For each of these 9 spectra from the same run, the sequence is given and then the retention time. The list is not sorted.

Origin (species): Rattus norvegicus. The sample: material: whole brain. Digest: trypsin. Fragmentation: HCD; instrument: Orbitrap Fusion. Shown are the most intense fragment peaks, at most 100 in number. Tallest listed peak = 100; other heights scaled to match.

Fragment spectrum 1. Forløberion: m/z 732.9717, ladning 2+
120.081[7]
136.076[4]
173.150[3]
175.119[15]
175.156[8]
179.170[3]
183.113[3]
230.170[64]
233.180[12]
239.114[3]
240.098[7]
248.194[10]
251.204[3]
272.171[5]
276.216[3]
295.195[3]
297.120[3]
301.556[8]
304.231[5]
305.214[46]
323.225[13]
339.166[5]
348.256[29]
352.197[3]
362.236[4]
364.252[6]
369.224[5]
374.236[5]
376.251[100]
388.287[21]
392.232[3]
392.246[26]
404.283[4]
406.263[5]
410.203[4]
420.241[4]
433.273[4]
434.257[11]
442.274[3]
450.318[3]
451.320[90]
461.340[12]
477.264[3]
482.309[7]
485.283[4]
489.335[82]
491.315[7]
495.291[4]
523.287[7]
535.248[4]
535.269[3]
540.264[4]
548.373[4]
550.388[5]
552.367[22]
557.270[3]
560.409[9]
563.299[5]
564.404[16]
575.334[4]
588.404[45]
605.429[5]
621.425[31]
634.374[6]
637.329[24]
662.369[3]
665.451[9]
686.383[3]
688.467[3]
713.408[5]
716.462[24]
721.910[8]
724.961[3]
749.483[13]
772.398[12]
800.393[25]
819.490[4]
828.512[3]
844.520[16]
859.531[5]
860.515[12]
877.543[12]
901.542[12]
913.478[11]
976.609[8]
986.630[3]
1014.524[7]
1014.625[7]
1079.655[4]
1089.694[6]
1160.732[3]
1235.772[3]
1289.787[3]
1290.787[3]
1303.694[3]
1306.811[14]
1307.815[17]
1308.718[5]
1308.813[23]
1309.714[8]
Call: [TMTpro]-ALVQQGLK[TMTpro], probability 99%
Assignments:
305.21 → tag ion
348.26 → a1
376.25 → b1
451.32 → y1
461.34 → a2
489.34 → b2
560.41 → a3
564.40 → y2
588.40 → b3
621.43 → y3
688.47 → a4
716.46 → b4
749.48 → y4
844.52 → b5
860.52 → y5-NH3
877.54 → y5
901.54 → b6
976.61 → y6
986.63 → a7
1014.63 → b7
1089.69 → y7
Recorded at 42.6 min

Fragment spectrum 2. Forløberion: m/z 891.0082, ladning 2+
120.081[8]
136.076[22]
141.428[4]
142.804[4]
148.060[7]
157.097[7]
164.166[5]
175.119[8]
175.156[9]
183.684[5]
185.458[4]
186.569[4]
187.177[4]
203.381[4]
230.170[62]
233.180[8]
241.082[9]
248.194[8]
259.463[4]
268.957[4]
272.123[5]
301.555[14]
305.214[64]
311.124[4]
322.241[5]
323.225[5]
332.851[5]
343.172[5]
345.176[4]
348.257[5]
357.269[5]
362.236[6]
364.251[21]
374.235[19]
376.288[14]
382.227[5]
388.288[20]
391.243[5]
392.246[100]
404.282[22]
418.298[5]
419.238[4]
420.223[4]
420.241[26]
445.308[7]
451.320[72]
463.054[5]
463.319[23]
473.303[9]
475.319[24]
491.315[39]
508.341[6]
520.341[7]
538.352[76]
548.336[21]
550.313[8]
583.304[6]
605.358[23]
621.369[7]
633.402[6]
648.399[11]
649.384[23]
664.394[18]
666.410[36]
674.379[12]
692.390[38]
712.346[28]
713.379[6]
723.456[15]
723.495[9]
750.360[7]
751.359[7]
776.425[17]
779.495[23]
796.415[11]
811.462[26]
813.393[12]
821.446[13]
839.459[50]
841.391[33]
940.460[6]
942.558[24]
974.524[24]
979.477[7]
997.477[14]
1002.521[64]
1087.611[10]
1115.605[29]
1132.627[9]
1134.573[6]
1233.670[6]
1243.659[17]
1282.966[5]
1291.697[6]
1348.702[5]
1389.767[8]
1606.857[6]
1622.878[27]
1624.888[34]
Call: [TMTpro]-SVGGSFYLQSK[TMTpro], probability 99%
Assignments:
120.08 → Imm-F
136.08 → Imm-Y
157.10 → internal VG
305.21 → tag ion
364.25 → a1
392.25 → b1
451.32 → y1
463.32 → a2
473.30 → b2-H2O
491.32 → b2
520.34 → a3
538.35 → y2
548.34 → b3
605.36 → b4
648.40 → y3-H2O
649.38 → y3-NH3
664.39 → a5
666.41 → y3
674.38 → b5-H2O
692.39 → b5
779.50 → y4
811.46 → a6
821.45 → b6-H2O
839.46 → b6
942.56 → y5
974.52 → a7
1002.52 → b7
1087.61 → a8
1115.61 → b8
1233.67 → y8
1243.66 → b9
1389.77 → y10
Recorded at 49.9 min

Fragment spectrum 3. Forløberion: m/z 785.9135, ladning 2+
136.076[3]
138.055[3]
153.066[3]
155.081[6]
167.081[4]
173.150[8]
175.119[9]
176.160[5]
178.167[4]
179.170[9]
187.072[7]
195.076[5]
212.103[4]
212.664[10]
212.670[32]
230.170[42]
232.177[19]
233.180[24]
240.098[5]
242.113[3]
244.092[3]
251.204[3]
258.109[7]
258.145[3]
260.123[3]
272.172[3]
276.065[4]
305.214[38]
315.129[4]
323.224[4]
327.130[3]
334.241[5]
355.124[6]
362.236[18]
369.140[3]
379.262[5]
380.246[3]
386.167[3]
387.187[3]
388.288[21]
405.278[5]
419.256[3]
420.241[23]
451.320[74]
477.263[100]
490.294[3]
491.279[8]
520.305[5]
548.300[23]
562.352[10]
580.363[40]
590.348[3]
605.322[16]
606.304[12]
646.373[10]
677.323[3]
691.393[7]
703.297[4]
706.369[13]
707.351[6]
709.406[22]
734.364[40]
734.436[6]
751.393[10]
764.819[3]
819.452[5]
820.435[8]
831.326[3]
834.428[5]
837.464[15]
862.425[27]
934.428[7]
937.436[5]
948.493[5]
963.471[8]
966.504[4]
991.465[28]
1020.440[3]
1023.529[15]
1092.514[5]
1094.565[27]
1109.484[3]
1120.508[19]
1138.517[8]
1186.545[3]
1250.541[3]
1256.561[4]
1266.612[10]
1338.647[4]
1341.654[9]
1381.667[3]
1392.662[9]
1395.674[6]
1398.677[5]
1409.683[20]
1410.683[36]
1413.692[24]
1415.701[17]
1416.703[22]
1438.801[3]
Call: [TMTpro]-GDAGEQEEK[TMTpro], probability 99%
Assignments:
187.07 → internal DA
240.10 → internal EQ-H2O
244.09 → internal DAG
258.11 → internal EQ
305.21 → tag ion
315.13 → internal GEQ
334.24 → a1
362.24 → b1
386.17 → internal AGEQ
451.32 → y1
477.26 → b2
520.31 → a3
548.30 → b3
562.35 → y2-H2O
580.36 → y2
605.32 → b4
691.39 → y3-H2O
706.37 → a5
709.41 → y3
734.36 → b5
819.45 → y4-H2O
820.44 → y4-NH3
834.43 → a6
837.46 → y4
862.43 → b6
948.49 → y5-H2O
963.47 → a7
966.50 → y5
991.47 → b7
1023.53 → y6
1092.51 → a8
1094.57 → y7
1120.51 → b8
Recorded at 10.9 min

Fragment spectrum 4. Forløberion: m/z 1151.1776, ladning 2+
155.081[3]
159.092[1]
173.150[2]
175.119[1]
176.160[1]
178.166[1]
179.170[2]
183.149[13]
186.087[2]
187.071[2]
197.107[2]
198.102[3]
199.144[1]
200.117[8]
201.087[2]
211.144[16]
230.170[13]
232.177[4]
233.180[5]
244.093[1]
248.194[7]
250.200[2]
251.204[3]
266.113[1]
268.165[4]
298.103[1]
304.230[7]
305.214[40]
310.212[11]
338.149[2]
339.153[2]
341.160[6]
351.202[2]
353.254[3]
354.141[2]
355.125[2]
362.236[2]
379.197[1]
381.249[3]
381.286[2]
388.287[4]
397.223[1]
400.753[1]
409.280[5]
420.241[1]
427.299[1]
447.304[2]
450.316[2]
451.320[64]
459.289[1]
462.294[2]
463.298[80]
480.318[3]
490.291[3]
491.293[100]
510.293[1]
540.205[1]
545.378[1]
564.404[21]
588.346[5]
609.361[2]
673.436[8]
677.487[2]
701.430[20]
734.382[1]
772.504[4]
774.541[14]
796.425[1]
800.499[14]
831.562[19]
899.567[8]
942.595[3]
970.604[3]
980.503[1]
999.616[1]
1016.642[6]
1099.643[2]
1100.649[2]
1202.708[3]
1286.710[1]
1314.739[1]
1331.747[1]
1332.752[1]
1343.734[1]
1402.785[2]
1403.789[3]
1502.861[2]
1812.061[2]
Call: [TMTpro]-WPIVVAEGEGQGPLIK[TMTpro], probability 99%
Assignments:
155.08 → internal GP
159.09 → Imm-W
183.15 → internal PI-CO
186.09 → internal GQ
187.07 → internal EG
199.14 → internal VV
201.09 → internal AE
211.14 → internal PI
244.09 → internal GEG
268.17 → internal GPL
305.21 → tag ion
310.21 → internal PIV
381.25 → internal GPLI
409.28 → internal PIVV
451.32 → y1
463.30 → a1
480.32 → internal PIVVA
491.29 → b1
564.40 → y2
588.35 → b2
609.36 → internal PIVVAE
673.44 → a3
677.49 → y3
701.43 → b3
772.50 → a4
774.54 → y4
800.50 → b4
831.56 → y5
899.57 → b5
942.60 → y6-NH3
970.60 → b6
999.62 → y7-NH3
1016.64 → y7
1099.64 → b7
1202.71 → y9
1331.75 → y10
1332.75 → y10 M+1
1402.79 → y11
1403.79 → y11 M+1
Recorded at 82.2 min

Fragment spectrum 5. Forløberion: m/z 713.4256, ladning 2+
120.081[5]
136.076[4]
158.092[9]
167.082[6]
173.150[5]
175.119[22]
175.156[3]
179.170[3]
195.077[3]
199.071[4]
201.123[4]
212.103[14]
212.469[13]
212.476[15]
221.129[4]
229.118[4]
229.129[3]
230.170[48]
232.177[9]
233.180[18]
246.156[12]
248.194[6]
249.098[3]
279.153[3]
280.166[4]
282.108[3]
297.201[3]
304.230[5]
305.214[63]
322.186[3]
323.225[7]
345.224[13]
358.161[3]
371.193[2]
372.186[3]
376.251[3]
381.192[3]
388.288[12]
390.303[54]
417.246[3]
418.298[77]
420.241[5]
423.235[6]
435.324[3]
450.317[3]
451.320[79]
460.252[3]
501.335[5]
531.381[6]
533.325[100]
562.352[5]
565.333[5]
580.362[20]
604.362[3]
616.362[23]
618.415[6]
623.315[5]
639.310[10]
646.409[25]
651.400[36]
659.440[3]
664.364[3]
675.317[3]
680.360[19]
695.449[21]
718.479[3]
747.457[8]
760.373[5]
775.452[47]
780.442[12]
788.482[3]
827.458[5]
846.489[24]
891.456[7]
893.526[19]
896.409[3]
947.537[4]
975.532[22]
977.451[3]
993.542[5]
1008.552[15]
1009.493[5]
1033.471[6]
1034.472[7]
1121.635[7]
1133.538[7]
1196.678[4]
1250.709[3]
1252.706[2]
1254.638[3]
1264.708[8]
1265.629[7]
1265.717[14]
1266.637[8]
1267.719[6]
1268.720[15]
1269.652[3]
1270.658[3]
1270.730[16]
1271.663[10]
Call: [TMTpro]-IDLEAEK[TMTpro], probability 99%
Assignments:
201.12 → internal DL-CO
229.12 → internal DL
305.21 → tag ion
358.16 → internal DLE
390.30 → a1
418.30 → b1
451.32 → y1
533.33 → b2
562.35 → y2-H2O
580.36 → y2
618.42 → a3
646.41 → b3
651.40 → y3
747.46 → a4
775.45 → b4
780.44 → y4
846.49 → b5
893.53 → y5
947.54 → a6
975.53 → b6
1008.55 → y6
Recorded at 45.8 min

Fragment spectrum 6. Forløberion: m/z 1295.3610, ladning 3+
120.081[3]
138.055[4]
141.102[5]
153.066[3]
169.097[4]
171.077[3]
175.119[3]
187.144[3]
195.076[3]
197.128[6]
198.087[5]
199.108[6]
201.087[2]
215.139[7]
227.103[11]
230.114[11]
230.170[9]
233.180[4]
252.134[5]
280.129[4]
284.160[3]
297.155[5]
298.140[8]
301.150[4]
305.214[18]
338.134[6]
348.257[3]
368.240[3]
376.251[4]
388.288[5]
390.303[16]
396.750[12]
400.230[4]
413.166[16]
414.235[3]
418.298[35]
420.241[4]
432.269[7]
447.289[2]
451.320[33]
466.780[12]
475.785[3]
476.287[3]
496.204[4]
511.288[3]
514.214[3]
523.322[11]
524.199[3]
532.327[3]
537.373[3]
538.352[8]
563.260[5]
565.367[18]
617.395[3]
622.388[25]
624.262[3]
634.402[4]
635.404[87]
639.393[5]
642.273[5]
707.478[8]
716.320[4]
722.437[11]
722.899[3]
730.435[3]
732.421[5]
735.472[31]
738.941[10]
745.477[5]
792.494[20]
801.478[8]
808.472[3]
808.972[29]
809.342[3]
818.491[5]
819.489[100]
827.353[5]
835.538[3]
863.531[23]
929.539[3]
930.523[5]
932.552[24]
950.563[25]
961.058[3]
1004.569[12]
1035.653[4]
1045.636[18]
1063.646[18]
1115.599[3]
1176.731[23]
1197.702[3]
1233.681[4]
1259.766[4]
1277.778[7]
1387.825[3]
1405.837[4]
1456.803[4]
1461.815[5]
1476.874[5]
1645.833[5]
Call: [TMTpro]-LFGLGASLLTQASTLM[Oxidation]SVQPEADTQGQPSPSK[TMTpro], probability 99%
Assignments:
120.08 → Imm-F
187.14 → internal LT-CO
197.13 → internal LT-H2O
199.11 → internal PE-CO
201.09 → internal EA
215.14 → internal LT
227.10 → internal PE
230.11 → internal TQ
280.13 → internal PEA-H2O
298.14 → internal PEA
301.15 → internal TQA
305.21 → tag ion
390.30 → a1
413.17 → internal PEAD
414.24 → internal LTQA
418.30 → b1
451.32 → y1
514.21 → internal PEADT
537.37 → a2
538.35 → y2
565.37 → b2
617.40 → y3-H2O
622.39 → b3
635.40 → y3
642.27 → internal PEADTQ
707.48 → a4
722.44 → y4
735.47 → b4
792.49 → b5
801.48 → y5-H2O
819.49 → y5
835.54 → a6
863.53 → b6
929.54 → y6-H2O
930.52 → y6-NH3
932.55 → b7-H2O
950.56 → b7
1004.57 → y7
1035.65 → a8
1045.64 → b8-H2O
1063.65 → b8
1115.60 → y8-NH3
1176.73 → b9
1233.68 → y9
1259.77 → b10-H2O
1277.78 → b10
1387.83 → b11-H2O
1405.84 → b11
1476.87 → b12
1645.83 → y13
Recorded at 85.0 min

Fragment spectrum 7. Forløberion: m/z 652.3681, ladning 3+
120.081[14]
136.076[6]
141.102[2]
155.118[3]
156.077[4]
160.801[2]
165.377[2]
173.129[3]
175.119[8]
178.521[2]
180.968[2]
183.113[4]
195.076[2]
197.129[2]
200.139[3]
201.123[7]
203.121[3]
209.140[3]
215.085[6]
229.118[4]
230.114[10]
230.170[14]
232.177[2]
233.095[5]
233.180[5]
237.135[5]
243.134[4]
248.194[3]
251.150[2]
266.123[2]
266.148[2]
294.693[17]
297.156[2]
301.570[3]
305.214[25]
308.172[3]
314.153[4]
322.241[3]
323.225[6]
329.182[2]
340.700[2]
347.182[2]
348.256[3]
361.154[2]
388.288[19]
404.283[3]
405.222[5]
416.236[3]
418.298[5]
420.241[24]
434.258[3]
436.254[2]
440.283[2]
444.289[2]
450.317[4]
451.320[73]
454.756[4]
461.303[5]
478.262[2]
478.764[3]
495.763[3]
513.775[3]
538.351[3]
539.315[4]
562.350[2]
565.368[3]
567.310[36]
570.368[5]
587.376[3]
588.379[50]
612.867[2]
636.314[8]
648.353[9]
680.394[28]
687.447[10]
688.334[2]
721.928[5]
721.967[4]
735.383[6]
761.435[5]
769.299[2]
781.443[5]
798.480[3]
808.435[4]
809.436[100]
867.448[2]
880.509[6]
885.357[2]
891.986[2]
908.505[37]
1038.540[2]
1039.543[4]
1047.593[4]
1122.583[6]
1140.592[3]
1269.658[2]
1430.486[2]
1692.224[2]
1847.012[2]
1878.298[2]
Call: [TMTpro]-DFLEVMTQVHK[TMTpro], probability 99%
Assignments:
120.08 → Imm-F
201.12 → internal EV-CO
209.14 → internal VH-CO
215.09 → internal MT-H2O
229.12 → internal EV
230.11 → internal TQ
233.10 → internal MT
237.14 → internal VH
243.13 → internal LE
294.69 → y2^2
305.21 → tag ion
329.18 → internal TQV
361.15 → internal MTQ
420.24 → b1
451.32 → y1
539.32 → a2
567.31 → b2
570.37 → y2-H2O
588.38 → y2
680.39 → b3
687.45 → y3
781.44 → a4
798.48 → y4-NH3
809.44 → b4
880.51 → a5
908.51 → b5
1039.54 → b6
1047.59 → y6
1122.58 → b7-H2O
1140.59 → b7
Recorded at 70.7 min

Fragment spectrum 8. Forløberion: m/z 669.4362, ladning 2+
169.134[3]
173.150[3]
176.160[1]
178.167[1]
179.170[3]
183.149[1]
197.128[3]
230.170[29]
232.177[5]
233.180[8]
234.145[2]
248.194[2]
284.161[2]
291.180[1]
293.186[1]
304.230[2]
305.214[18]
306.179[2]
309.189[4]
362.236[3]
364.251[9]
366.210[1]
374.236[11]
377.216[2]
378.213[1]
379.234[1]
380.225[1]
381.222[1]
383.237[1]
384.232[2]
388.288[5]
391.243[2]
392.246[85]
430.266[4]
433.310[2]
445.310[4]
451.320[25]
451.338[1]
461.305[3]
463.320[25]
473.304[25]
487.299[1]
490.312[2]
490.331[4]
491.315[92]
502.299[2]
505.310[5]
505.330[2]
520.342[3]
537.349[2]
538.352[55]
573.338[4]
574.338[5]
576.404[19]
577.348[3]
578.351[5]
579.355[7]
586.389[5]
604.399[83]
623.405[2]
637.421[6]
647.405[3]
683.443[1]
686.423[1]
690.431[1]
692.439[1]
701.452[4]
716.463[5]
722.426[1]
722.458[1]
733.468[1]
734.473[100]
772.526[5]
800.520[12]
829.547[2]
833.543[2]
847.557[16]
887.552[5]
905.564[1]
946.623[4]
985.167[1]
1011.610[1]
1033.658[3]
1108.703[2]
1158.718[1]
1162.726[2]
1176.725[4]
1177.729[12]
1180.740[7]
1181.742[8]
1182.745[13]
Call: [TMTpro]-SVLPVSK[TMTpro], probability 99%
Assignments:
169.13 → internal PV-CO
197.13 → internal PV
284.16 → internal PVS
305.21 → tag ion
364.25 → a1
392.25 → b1
433.31 → y1-H2O
451.32 → y1
463.32 → a2
473.30 → b2-H2O
491.32 → b2
520.34 → y2-H2O
538.35 → y2
576.40 → a3
586.39 → b3-H2O
604.40 → b3
637.42 → y3
683.44 → b4-H2O
701.45 → b4
716.46 → y4-H2O
734.47 → y4
772.53 → a5
800.52 → b5
829.55 → y5-H2O
847.56 → y5
887.55 → b6
946.62 → y6
Recorded at 45.5 min

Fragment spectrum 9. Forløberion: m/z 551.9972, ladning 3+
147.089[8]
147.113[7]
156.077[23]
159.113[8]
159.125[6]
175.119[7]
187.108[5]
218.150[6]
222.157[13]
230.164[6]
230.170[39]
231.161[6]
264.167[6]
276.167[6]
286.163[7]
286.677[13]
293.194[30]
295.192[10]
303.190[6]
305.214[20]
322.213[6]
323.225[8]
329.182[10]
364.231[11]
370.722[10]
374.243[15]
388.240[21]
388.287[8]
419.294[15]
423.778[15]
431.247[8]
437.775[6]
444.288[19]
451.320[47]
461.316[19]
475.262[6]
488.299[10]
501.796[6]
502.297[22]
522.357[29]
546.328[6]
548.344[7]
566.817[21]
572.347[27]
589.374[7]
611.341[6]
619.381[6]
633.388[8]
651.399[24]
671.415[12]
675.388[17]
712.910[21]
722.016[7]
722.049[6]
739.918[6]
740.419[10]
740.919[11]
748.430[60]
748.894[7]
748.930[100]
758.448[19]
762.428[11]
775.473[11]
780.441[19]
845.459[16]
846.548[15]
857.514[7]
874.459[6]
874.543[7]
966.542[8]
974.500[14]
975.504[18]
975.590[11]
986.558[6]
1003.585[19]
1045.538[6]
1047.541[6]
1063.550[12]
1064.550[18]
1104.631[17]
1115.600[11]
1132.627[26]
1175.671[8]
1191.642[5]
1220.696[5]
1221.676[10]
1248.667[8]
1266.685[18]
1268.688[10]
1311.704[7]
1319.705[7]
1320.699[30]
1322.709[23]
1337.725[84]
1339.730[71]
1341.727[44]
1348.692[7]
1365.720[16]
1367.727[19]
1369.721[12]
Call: [TMTpro]-RQVSVEEAK[TMTpro], probability 99%
Assignments:
231.16 → b1^2
286.68 → b2-NH3^2
295.19 → b2^2
305.21 → tag ion
388.24 → b4^2
437.78 → b5^2
451.32 → y1
461.32 → b1
475.26 → y6-NH3^2
502.30 → b6^2
522.36 → y2
566.82 → b7^2
572.35 → b2-NH3
589.37 → b2
633.39 → y3-H2O
651.40 → y3
671.42 → b3-NH3
758.45 → b4-NH3
762.43 → y4-H2O
775.47 → b4
780.44 → y4
846.55 → a5
857.51 → b5-NH3
874.54 → b5
966.54 → y6
975.59 → a6
986.56 → b6-NH3
1003.59 → b6
1104.63 → a7
1115.60 → b7-NH3
1132.63 → b7
Recorded at 12.4 min